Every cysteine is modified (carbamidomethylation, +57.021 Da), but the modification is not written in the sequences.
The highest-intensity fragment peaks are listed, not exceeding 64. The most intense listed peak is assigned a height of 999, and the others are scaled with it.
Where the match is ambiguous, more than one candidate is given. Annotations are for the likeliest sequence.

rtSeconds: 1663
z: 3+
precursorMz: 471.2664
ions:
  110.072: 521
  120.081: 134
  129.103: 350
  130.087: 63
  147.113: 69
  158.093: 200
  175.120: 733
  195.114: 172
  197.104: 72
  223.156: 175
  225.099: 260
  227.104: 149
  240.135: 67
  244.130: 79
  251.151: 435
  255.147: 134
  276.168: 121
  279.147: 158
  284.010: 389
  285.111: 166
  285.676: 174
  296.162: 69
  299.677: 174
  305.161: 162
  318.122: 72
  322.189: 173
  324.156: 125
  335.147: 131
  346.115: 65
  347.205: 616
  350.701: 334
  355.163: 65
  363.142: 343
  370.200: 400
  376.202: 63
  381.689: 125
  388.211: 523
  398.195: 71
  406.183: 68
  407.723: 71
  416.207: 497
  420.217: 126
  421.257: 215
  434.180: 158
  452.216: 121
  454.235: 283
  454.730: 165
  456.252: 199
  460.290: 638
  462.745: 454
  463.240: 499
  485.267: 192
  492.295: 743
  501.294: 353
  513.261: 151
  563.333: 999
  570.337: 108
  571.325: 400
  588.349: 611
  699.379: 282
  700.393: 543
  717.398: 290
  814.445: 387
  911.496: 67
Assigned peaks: 110.072 -> imm. H | 158.093 -> y1-NH3 | 175.120 -> y1 | 195.114 -> internal PP | 223.156 -> a2 | 227.104 -> internal PE | 251.151 -> b2 | 276.168 -> y2 | 285.676 -> y5-H2O²⁺ | 299.677 -> b5²⁺ | 324.156 -> internal PPE | 347.205 -> y3 | 355.163 -> internal PEQ | 370.200 -> b3-H2O | 388.211 -> b3 | 407.723 -> y7²⁺ | 452.216 -> internal PPEQ | 456.252 -> y8²⁺ | 460.290 -> y4 | 485.267 -> internal HHLP | 501.294 -> b4 | 570.337 -> y5-H2O | 571.325 -> y5-NH3 | 588.349 -> y5 | 699.379 -> y6-H2O | 717.398 -> y6 | 814.445 -> y7 | 911.496 -> y8
Proposed sequence: LHHLPPEQLATR, 99%
Mods: none; Elemental formula: C63H102N20O17; Calculated mass: 1410.7732 Da; Error: +3.0 ppm; Intensity explained: 50%; Protein match: Succinate dehydrogenase [ubiquinone] flavoprotein subunit, mitochondrial (SDHA, P31040); Location: 368-379; Organism: Homo sapiens; Stretches of unproven order: L1-H2

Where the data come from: Derived from Homo sapiens. The data were collected using HCD fragmentation.